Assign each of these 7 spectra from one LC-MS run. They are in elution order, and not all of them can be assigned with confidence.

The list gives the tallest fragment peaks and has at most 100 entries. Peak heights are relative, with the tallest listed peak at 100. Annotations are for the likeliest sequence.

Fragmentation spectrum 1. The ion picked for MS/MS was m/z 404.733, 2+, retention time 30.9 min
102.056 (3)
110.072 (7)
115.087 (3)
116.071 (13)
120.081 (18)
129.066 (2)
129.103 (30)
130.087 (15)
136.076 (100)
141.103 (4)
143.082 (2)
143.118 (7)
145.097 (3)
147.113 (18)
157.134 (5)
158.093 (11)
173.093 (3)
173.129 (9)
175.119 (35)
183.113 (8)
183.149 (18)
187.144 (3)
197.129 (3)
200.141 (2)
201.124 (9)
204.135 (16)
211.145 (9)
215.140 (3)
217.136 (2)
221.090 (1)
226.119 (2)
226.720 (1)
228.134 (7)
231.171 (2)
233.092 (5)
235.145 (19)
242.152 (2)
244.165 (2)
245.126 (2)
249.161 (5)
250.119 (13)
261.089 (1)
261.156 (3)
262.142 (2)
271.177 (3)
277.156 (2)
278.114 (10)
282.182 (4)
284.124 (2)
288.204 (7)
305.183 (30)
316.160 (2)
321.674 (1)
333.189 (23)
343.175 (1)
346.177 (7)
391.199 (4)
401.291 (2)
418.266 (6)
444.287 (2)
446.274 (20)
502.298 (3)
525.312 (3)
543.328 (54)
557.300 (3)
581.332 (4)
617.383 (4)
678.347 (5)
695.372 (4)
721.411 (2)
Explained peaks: 147.11 -> y1 | 204.14 -> y2 | 305.18 -> y3 | 418.27 -> y4 | 581.33 -> y5 | 695.37 -> y6 | 228.13 -> b2 | 391.20 -> b3 | 129.10 -> y1-H2O | 130.09 -> y1-NH3 | 201.12 -> y4-NH3++ | 678.35 -> y6-NH3 | 200.14 -> a2 | 136.08 -> Y immonium
Match: INYITGK, 95%
Formula: C37H61N9O11; Monoisotopic mass: 807.4491 Da; Bonds covered: 6 of 6; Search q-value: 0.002

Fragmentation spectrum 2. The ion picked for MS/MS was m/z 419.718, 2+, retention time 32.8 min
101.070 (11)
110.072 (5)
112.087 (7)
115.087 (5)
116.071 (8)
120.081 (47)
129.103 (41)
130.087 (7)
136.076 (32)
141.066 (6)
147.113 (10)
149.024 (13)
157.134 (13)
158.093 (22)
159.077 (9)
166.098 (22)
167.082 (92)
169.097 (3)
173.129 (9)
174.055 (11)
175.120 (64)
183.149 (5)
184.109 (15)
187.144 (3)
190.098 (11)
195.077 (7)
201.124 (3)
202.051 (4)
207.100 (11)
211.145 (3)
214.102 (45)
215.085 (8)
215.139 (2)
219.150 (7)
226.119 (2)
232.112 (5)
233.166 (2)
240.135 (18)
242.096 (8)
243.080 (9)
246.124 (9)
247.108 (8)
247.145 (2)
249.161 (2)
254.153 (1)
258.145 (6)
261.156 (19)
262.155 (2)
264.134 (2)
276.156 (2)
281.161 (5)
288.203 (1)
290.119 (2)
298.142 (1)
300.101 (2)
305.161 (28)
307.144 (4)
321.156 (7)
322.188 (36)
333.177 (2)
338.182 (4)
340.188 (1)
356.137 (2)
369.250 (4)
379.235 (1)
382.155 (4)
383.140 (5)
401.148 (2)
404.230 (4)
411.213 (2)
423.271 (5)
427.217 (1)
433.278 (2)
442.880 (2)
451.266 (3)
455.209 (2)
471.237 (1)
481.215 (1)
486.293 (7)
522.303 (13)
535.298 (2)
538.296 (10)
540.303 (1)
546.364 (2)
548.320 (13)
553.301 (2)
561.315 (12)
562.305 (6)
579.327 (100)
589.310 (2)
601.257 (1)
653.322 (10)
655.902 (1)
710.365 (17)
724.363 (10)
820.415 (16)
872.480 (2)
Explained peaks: 175.12 -> y1 | 322.19 -> y2 | 522.30 -> y4 | 579.33 -> y5 | 710.37 -> y6 | 158.09 -> y1-NH3 | 305.16 -> y2-NH3 | 404.23 -> y3-NH3 | 561.32 -> y5-H2O | 562.31 -> y5-NH3 | 281.16 -> y5-H2O++ | 242.10 -> b2-H2O | 243.08 -> b2-NH3 | 300.10 -> b3-NH3 | 401.15 -> b4-NH3 | 101.07 -> a1 | 232.11 -> a2 | 240.14 -> int(GTV-H2O) | 258.15 -> int(GTV) | 290.12 -> int(MGT) | 112.09 -> R-NH3 immonium | 120.08 -> F immonium
Match: QMGTVFR, 90%
Formula: C36H59N11O10S; Monoisotopic mass: 837.4167 Da; Bonds covered: 5 of 6; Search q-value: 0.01

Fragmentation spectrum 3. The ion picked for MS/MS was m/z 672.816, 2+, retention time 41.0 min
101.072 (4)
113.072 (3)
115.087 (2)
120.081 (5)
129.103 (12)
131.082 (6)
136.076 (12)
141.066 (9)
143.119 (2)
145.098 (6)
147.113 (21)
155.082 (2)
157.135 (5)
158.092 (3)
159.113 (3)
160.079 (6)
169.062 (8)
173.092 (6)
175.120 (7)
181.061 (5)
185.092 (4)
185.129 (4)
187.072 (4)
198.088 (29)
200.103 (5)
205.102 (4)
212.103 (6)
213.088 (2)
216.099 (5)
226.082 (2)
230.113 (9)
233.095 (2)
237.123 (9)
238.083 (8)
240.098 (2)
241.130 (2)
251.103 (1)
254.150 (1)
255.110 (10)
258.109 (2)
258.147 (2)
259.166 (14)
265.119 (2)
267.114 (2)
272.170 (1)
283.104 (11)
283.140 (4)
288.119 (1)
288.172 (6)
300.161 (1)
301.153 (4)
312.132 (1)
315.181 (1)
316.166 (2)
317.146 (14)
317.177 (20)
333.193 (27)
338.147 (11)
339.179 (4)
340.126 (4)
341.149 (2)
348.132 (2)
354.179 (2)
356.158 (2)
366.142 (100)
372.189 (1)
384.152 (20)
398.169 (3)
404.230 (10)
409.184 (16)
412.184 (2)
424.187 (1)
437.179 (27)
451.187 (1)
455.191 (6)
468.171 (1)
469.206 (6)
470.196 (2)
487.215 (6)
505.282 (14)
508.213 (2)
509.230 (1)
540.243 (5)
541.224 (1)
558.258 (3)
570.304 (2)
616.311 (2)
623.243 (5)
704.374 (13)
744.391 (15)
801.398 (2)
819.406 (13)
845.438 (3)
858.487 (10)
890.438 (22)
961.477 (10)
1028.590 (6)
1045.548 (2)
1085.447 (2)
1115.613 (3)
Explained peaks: no ion series assigned
Match: none found

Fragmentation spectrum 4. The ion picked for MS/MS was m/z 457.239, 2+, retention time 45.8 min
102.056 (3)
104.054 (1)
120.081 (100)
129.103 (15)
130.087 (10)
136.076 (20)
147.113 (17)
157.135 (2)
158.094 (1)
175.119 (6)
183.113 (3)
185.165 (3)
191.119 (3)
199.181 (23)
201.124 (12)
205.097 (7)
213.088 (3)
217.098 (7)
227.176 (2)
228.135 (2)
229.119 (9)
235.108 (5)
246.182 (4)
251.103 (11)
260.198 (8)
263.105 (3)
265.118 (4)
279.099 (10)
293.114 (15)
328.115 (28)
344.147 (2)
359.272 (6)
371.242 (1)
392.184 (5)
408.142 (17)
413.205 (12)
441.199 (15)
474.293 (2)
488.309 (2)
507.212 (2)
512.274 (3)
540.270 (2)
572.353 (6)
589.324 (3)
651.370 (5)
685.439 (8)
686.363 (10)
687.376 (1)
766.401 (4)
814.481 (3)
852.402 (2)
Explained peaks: 147.11 -> y1 | 260.20 -> y2 | 488.31 -> y4 | 651.37 -> y5 | 766.40 -> y6 | 263.11 -> b2 | 129.10 -> y1-H2O | 130.09 -> y1-NH3 | 235.11 -> a2 | 201.12 -> int(EV-CO) | 229.12 -> int(EV) | 251.10 -> int(DY-CO) | 265.12 -> int(YE-CO) | 279.10 -> int(DY) | 293.11 -> int(YE) | 392.18 -> int(YEV) | 408.14 -> int(DYE) | 507.21 -> int(DYEV) | 102.06 -> E immonium | 120.08 -> F immonium | 136.08 -> Y immonium
Match: FDYEVIK, 95%
Formula: C44H64N8O13; Monoisotopic mass: 912.4593 Da; Bonds covered: 5 of 6; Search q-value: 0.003

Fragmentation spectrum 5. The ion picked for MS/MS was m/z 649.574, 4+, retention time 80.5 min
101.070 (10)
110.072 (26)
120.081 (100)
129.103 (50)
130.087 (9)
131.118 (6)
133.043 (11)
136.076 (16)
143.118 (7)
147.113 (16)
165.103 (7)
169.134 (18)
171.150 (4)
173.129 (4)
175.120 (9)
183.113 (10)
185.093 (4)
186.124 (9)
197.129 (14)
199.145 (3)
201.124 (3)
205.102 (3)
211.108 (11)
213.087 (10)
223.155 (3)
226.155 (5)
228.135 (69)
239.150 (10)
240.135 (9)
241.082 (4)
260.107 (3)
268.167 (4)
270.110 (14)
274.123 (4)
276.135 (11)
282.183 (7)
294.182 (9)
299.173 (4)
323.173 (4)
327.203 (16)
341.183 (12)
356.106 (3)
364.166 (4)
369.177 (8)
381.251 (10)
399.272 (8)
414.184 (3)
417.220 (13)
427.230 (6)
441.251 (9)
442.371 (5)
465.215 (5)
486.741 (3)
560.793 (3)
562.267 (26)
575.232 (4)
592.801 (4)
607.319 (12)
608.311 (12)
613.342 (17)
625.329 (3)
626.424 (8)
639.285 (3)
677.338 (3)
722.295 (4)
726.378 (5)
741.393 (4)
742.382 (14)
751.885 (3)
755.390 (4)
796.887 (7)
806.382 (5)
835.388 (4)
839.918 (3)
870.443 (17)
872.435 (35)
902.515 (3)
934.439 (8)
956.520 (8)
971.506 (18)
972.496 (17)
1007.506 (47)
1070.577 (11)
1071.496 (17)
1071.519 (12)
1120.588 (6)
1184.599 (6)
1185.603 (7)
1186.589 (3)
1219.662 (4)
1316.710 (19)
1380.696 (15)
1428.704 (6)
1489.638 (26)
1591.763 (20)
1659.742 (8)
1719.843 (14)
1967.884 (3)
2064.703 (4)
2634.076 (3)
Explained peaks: 147.11 -> y1 | 364.17 -> y3 | 613.34 -> b6 | 741.39 -> b7 | 1071.50 -> b10 | 1184.60 -> b11 | 129.10 -> y1-H2O | 130.09 -> y1-NH3 | 186.12 -> y2-H2O | 369.18 -> b4-NH3 | 143.12 -> a2 | 101.07 -> Q immonium | 110.07 -> H immonium | 120.08 -> F immonium | 133.04 -> C(cam) immonium | 136.08 -> Y immonium | 1185.60 -> b11 M+1
Match: VANTLNQNESLPIHYFYNIC[Carbamidomethyl]GK, 25%
Likely interfering peptide: INVVMQTAFFK (2+, m/z 649.35): 228.14 -> b2 | 294.18 -> y2 | 327.20 -> b3 | 441.25 -> y3 | 872.44 -> y7 | 971.51 -> y8 | 1070.58 -> y9

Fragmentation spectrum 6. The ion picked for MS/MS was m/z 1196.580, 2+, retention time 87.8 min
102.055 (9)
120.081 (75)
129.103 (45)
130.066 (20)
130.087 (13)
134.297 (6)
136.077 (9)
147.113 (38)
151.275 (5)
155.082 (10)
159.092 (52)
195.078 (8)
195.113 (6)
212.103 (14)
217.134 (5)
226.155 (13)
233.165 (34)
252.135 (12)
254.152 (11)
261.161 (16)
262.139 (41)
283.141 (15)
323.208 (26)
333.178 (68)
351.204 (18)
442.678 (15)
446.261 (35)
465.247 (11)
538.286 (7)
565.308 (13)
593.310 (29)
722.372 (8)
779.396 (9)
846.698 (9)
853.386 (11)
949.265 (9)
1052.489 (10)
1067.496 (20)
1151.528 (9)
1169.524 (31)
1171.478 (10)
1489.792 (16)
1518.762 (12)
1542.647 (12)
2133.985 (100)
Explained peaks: no ion series assigned
Match: unknown

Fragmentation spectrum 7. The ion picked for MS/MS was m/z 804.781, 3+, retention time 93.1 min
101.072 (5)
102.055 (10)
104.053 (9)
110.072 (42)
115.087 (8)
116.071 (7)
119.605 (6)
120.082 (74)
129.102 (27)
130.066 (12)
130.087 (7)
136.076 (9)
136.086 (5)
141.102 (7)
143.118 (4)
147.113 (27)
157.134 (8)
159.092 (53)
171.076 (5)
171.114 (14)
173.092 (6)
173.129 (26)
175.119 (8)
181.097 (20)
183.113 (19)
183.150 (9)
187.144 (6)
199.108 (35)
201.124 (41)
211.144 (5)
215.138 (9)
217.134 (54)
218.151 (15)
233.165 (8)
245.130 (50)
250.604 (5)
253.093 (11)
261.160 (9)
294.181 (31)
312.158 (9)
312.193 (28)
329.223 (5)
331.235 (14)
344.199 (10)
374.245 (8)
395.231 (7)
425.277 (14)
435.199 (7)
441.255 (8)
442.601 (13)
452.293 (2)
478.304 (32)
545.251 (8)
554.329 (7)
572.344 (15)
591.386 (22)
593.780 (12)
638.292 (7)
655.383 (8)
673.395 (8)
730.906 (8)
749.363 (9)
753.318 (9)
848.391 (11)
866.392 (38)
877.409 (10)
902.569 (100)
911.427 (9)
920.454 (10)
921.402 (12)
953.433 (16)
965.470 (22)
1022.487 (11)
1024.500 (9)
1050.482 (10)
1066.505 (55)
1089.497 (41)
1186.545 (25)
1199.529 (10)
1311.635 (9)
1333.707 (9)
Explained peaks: 147.11 -> y1 | 218.15 -> y2 | 331.24 -> y3 | 478.30 -> y4 | 591.39 -> y5 | 902.57 -> y8 | 201.12 -> b2 | 866.39 -> b9 | 965.47 -> b10 | 1066.51 -> b11 | 129.10 -> y1-H2O | 130.09 -> y1-NH3 | 183.11 -> b2-H2O | 312.16 -> b3-H2O | 848.39 -> b9-H2O | 173.13 -> a2 | 171.11 -> int(TP-CO) | 181.10 -> int(TP-H2O) | 187.14 -> int(TI-CO) | 199.11 -> int(TP) | 215.14 -> int(TI) | 217.13 -> int(PF-CO) | 233.17 -> int(LF-CO) | 245.13 -> int(PF) | 253.09 -> int(HD) | 261.16 -> int(LF) | 294.18 -> int(PTI-H2O) | 312.19 -> int(PTI) | 344.20 -> int(PFV) | 374.25 -> int(ILF) | 425.28 -> int(PTIL) | 572.34 -> int(PTILF) | 102.06 -> E immonium | 110.07 -> H immonium | 120.08 -> F immonium
Match: ISEAGGVHDVTPFVTPTILFIAK, 90%
Formula: C113H178N26O32; Monoisotopic mass: 2411.3100 Da; Bonds covered: 10 of 22; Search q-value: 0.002

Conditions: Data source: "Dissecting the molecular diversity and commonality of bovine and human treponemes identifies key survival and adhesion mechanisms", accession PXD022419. Comparative genomics of bovine digital dermatitis treponemes, human treponemes and a bovine gastrointestinal treponeme, supported by shotgun proteomics of the sequenced strains grown in routine culture. Proteomes were used to confirm expression of genes unique to bovine strains, such as the phosphate utilisation cluster and the mannuronic acid sugar pathway. Experimental condition: organism: Treponema sp. T19; material: cell pellet. The proteins had been digested by trypsin. MS/MS acquired on Q Exactive.